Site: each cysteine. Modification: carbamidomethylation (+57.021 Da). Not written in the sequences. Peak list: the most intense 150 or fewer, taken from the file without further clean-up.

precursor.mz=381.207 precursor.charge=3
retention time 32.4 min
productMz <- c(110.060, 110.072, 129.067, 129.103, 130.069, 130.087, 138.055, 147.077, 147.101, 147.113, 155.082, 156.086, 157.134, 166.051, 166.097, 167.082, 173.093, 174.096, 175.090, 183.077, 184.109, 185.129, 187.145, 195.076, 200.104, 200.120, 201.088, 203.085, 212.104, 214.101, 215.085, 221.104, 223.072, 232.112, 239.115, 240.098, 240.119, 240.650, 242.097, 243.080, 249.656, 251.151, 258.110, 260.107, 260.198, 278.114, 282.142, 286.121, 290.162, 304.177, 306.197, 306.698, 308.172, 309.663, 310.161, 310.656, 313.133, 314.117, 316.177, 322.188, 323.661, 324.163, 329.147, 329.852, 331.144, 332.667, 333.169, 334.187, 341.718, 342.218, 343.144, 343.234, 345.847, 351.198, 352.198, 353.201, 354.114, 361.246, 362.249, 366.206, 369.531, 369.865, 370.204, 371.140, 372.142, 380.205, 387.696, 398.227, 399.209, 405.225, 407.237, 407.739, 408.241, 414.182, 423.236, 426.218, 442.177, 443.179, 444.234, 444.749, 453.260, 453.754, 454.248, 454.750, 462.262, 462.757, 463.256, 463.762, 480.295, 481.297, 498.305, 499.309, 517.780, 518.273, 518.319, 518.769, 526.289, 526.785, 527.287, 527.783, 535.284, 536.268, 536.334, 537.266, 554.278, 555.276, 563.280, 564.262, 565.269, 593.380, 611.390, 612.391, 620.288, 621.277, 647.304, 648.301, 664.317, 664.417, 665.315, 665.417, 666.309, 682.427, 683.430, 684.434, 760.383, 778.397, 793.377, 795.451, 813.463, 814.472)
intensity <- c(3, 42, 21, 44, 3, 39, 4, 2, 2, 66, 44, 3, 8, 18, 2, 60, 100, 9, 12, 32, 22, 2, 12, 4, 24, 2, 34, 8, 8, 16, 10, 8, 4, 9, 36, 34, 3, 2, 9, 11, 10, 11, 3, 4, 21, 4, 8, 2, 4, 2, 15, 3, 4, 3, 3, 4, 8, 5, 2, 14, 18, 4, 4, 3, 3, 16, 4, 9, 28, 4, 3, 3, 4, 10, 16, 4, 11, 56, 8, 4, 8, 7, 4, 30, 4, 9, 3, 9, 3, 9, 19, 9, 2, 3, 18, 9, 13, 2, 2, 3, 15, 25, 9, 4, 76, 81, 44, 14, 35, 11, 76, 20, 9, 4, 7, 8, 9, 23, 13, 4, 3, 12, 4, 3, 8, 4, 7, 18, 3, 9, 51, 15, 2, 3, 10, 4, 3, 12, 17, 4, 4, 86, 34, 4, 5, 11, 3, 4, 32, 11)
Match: AQQ(+0.98)MALHTLK
Assignment confidence: high, 85%
Could also be: AQ(+0.98)QMALHTLK, very low, 15%
The fragments leave the site open.
Modifications: deamidation on Q3
Calculated monoisotopic mass: 1140.5961 Da
Explained intensity: 55%
Protein match: Spermatogenesis-associated protein 20 (SPATA20, Q8TB22)
Position in protein: 293-302
Residues whose order the peaks leave open: A1-Q2
Ions assigned under the best match: 110.07 immonium H, 129.10 y1-H2O, 130.09 y1-NH3, 147.11 y1, 157.13 int AL-CO, 175.09 int MA-CO, 183.08 b2-NH3, 185.13 int AL, 200.10 b2, 203.09 int MA, 221.10 int HT-H2O, 239.12 int HT, 240.12 int HT+i, 240.65 y4-H2O(2+), 249.66 y4(2+), 251.15 int LH, 258.11 int QQ(+0.98), 260.20 y2, 306.20 y5(2+), 306.70 y5(2+)+i, 322.19 int ALH, 329.15 b3, 334.19 int LHT-H2O, 341.72 y6(2+), 342.22 y6(2+)+i, 343.23 y3-H2O, 352.20 int LHT, 353.20 int LHT+i, 361.25 y3, 362.25 y3+i, 407.24 y7(2+), 407.74 y7(2+)+i, 408.24 y7(2+)+2i, 423.24 int ALHT, 442.18 b4-H2O, 443.18 b4-H2O+i, 462.76 y8-H2O(2+), 463.26 y8-H2O(2+)+i, 463.76 y8-H2O(2+)+2i, 480.30 y4-H2O, 481.30 y4-H2O+i, 498.31 y4, 499.31 y4+i, 526.79 y9-H2O(2+), 527.29 y9-H2O(2+)+i, 593.38 y5-H2O, 611.39 y5, 612.39 y5+i, 664.42 y6-H2O, 665.42 y6-H2O+i, 682.43 y6, 683.43 y6+i, 684.43 y6+2i, 795.45 y7-H2O, 813.46 y7, 814.47 y7+i

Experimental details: Sample source (organism): Homo sapiens. The proteins underwent trypsin digestion. The fragmentation method was HCD.